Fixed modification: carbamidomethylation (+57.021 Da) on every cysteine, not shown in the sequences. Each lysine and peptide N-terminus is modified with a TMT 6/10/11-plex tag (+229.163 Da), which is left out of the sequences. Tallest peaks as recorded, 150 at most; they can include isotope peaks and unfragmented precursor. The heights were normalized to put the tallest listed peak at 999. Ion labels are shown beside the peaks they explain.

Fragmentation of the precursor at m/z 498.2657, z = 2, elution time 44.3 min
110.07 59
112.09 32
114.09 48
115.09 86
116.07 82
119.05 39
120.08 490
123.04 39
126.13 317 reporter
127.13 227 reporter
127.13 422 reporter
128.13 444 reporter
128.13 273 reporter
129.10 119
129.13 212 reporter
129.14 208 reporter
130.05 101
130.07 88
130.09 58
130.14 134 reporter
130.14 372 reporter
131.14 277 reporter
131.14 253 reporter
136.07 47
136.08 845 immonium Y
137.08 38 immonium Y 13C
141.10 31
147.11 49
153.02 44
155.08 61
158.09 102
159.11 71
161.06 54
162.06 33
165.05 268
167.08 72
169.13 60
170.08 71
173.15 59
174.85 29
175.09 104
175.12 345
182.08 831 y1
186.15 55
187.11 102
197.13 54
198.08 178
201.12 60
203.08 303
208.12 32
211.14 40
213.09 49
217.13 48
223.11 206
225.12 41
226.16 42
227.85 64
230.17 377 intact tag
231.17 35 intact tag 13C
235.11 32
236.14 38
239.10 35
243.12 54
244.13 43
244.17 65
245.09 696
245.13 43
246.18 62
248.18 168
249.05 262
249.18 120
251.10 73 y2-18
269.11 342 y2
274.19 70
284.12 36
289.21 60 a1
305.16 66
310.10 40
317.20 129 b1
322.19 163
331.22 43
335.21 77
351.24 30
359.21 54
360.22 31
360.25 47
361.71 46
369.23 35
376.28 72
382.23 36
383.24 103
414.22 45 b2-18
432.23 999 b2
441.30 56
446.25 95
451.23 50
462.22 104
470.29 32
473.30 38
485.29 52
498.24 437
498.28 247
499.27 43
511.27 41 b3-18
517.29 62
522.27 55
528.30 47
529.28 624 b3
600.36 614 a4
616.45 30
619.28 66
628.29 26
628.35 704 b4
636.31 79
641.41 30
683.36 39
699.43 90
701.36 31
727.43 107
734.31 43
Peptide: SDPVVSY (confident)
PTMs: only the fixed ones; Elemental formula: C42[13C]4H71N8[15N]O15; Monoisotopic mass: 994.5174 Da; Explained intensity: 51%; Cleavages seen: 6 of 6; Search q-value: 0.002; Protein match: Eukaryotic translation elongation factor 2 (eEF2, P13060); Location: 559-565; Species: Drosophila melanogaster; Specificity: one end was not made by the enzyme

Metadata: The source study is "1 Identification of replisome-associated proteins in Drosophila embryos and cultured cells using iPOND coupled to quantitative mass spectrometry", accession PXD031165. Material from Drosophila melanogaster was analysed. Sample conditions: extract: iPOND streptavidin pull-down of EdU-labelled nascent chromatin; multiplexed conditions: EdU pulse and thymidine chase replicates. Protease for the digest: trypsin. The peptide ions were fragmented by HCD.